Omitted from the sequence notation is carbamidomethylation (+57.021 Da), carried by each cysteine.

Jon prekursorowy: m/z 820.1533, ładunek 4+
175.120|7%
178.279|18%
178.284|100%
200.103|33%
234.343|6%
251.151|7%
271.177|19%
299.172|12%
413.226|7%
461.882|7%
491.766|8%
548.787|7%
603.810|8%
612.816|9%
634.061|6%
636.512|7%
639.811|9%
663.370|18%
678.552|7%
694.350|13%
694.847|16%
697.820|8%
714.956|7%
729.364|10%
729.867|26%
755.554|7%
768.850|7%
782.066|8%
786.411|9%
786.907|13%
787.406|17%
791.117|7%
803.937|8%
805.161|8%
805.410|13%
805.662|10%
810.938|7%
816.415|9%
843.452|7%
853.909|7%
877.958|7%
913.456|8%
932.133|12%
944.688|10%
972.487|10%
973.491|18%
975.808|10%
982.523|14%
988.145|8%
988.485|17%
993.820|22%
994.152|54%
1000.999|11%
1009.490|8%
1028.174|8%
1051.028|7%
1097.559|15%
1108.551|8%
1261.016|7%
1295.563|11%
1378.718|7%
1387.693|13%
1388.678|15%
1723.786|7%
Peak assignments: 175.120: y1+ +R, 413.226: y3+ +HT, 663.370: y5+ +HL, 982.523: y8+ +GYV, 491.766: y8++, 548.787: y9++ +N, 612.816: y10++ +Q, 1387.693: y11+ +Y, 694.350: y11++, 729.867: y12++ +A, 786.411: y13++ +L, 1051.028: y18++, 993.820: y26+++, 200.103: b3+ +AGA, 299.172: b4+ +V, 639.811: b13++, 853.909: b17++, 603.810: y10-H2O++, 1388.678: y24-NH3++, 271.177: a4+, 694.847: y11++ iso1, 786.907: y13++ iso1, 787.406: y13++ iso2, 994.152: y26+++ iso1
Candidate: AGAVGEGM[+15.9949]VFKNTDEALLAYQNGYVHLHTR (90%)
Molecular formula: C144H221N41O45S
Cleavages seen: 13 of 29
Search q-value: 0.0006
Measured neutral mass: 3276.584 Da

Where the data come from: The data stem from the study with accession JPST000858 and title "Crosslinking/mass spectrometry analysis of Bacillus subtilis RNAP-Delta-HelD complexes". Sample conditions: organism: Bacillus subtilis; material: purified RNA polymerase complex; genotype: RNAP from helD and rpoE (delta) deletion strain; treatment: delta and HelD added; extract: SEC-enriched crosslinked peptides; fraction: SEC fraction 5. Digestion was done with trypsin. Spectra were acquired on Orbitrap Fusion Lumos.